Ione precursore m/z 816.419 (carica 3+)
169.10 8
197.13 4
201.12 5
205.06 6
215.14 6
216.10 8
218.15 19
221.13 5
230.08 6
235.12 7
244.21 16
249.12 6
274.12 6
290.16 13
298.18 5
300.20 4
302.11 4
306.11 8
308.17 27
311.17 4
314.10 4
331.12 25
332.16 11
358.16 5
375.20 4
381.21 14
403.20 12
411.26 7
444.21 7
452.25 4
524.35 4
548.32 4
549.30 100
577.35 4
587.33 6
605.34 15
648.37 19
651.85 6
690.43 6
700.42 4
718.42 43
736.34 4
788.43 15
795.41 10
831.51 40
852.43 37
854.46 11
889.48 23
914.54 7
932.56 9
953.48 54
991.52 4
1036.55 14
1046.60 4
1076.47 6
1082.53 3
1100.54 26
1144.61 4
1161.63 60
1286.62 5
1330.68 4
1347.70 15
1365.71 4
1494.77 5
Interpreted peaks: 549.30 = y5 | 1161.63 = b11 | 953.48 = y9 | 718.42 = b7 | 831.51 = b8 | 852.43 = y8 | 308.17 = b3 | 1100.54 = y10 | 331.12 = int. TND | 889.48 = y9-CH4SO | 218.15 = y2 | 648.37 = y6 | 788.43 = y8-CH4SO | 1347.70 = b12 | 605.34 = b6 | 381.21 = y3 | 1036.55 = y10-CH4SO | 290.16 = b3-H2O | 403.20 = int. PAYA | 332.16 = int. PAY | 795.41 = y7 | 932.56 = b9 | 306.11 = int. TGM[+15.9949] | 216.10 = int. TN | 169.10 = int. PA | 444.21 = int. ITND | 411.26 = int. PSLI | 914.54 = b9-H2O | 235.12 = int. HP | 205.06 = int. GM[+15.9949] | 230.08 = int. ND | 690.43 = a7 | 249.12 = int. FT | 587.33 = b6-H2O | 274.12 = int. DW-CO | 215.14 = int. IT | 1494.77 = b13 | 221.13 = int. FT-CO | 298.18 = int. PSL | 1286.62 = y11 | 201.12 = y2-NH3 | 524.35 = int. PSLII | 1144.61 = b11-NH3 | 700.42 = b7-H2O | 452.25 = y4 | 197.13 = int. VP | 1046.60 = b10 | 302.11 = int. DW | 577.35 = a6 | 1330.68 = b12-NH3 | 1082.53 = y10-H2O
Likeliest peptide: GIHPSLIITNDWFTGM[+15.9949]VPAYAK
Posterior probability: 99%
Could also be: none
Modifications: oxidation on M16
Elemental formula: C114H171N27O31S
Source protein: Glycosyltransferase, putative (EHI_085980, C4M353)
Position in protein: 1019-1040
Residues whose order the peaks leave open: G1-H3, P4-L6, A21-K22

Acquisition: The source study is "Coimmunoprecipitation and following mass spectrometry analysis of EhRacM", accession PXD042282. The biological material was derived from Entamoeba histolytica HM-1:IMSS. Sample conditions: strain: HM-1:IMSS; material: trophozoites; genotype: HA-EhRacM overexpression; treatment: DSP crosslinking; medium: BIS medium; extract: anti-HA co-immunoprecipitation eluate. The protein sample was treated with trypsin for digestion. Measured on Orbitrap Fusion Lumos.